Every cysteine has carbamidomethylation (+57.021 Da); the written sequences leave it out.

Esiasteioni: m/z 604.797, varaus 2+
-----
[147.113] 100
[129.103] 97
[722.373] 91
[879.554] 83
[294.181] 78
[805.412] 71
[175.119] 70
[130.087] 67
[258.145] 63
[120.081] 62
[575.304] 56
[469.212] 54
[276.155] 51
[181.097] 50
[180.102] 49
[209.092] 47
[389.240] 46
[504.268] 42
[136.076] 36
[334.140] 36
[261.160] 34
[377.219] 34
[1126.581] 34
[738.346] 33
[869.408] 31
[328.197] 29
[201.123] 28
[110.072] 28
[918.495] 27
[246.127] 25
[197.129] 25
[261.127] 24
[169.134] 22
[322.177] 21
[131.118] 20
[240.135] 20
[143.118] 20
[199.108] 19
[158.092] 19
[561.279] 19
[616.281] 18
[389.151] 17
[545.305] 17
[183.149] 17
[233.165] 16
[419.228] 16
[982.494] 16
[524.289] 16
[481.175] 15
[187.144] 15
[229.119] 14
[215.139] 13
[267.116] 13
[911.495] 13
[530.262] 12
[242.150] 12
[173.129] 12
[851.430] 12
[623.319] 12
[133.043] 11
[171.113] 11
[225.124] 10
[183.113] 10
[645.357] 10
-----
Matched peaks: 147.113 (y1), 129.103 (y1-H2O), 722.373 (y6), 805.412 (y7-CH4SO), 130.087 (y1-NH3), 258.145 (y2-H2O), 120.081 (immonium F), 575.304 (y5), 469.212 (b4-H2O), 276.155 (y2), 209.092 (b2-H2O), 389.240 (y3), 504.268 (y4), 334.140 (int FAD), 869.408 (y7), 918.495 (y8-CH4SO), 322.177 (b3-H2O), 199.108 (a2), 616.281 (b5-H2O), 982.494 (y8), 481.175 (int M(ox)FAD)
Peptide candidates:
#1 EPLM(ox)FADIEK, 99%
PTMs: oxidation on M4
Molecular formula: C54H85N11O18S
Calculated mass: 1207.5795 Da
Share of listed intensity explained: 49%
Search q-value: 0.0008
Neutral mass: 1207.579 Da

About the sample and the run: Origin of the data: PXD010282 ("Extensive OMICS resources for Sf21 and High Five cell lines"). Organisms in this study: Spodoptera frugiperda and Trichoplusia ni. The sample: strain: Sf21; material: cells; extract: tryptic peptides, high pH reversed-phase prefractionated; method: MaxQuant Andromeda peak list, HCD FTMS. For digestion, trypsin was used. Multiply charged fragments may be listed at their singly charged m/z, since the data were charge-deconvoluted.